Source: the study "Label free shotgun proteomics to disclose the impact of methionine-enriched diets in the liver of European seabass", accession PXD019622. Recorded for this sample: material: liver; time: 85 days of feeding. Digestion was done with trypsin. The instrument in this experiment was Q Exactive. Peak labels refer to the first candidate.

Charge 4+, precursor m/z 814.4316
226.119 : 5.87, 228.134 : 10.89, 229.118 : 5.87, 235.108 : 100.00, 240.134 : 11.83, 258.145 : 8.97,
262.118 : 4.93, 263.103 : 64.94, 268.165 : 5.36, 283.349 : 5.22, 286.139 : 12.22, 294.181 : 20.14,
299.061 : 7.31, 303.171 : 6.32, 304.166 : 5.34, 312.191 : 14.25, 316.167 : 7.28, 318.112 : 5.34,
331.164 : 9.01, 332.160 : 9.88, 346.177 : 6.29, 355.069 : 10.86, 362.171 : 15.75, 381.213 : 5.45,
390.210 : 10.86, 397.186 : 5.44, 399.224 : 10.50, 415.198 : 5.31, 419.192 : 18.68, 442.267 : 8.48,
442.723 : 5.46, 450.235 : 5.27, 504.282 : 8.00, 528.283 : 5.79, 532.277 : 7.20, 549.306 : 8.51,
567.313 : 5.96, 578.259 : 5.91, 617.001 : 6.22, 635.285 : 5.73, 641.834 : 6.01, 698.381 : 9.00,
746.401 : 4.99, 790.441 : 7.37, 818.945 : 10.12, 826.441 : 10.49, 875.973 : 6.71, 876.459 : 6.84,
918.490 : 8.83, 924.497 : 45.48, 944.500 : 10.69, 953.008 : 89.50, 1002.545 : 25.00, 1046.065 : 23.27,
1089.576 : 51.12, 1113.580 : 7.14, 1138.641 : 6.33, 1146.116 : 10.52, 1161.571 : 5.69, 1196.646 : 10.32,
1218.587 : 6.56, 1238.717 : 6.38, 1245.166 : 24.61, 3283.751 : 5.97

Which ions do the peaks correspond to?
390.210 (y3); 826.441 (y7); 641.834 (y10²⁺); 698.381 (y11²⁺); 790.441 (y13²⁺); 818.945 (y14²⁺); 875.973 (y15²⁺); 924.497 (y16²⁺); 953.008 (y17²⁺); 1002.545 (y18²⁺); 1046.065 (y19²⁺); 1089.576 (y20²⁺); 1146.116 (y21²⁺); 1196.646 (y22²⁺); 1245.166 (y23²⁺); 263.103 (b2); 362.171 (b3); 419.192 (b4); 532.277 (b5); 746.401 (y12-NH3²⁺); 944.500 (y17-NH3²⁺); 235.108 (a2); 504.282 (a5); 240.134 (internal GLS-H2O); 258.145 (internal GLS); 294.181 (internal PTI-H2O); 304.166 (internal FVG); 312.191 (internal PTI); 332.160 (internal SFP); 346.177 (internal FPT); 399.224 (internal PTIS)

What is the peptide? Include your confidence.
DFVGLSFPTISSVGPNGAIIHYRPLPETNR - almost certain

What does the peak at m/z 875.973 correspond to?
The identity of the m/z 875.973 peak is y15²⁺: the last 15 residues (NGAIIHYRPLPETNR), charge 2+.

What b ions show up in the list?
b2, b3, b4 and b5.

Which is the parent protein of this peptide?
Xaa-Pro aminopeptidase 1 (xpnpep1, A0A8C4GF36), residues 411 to 440.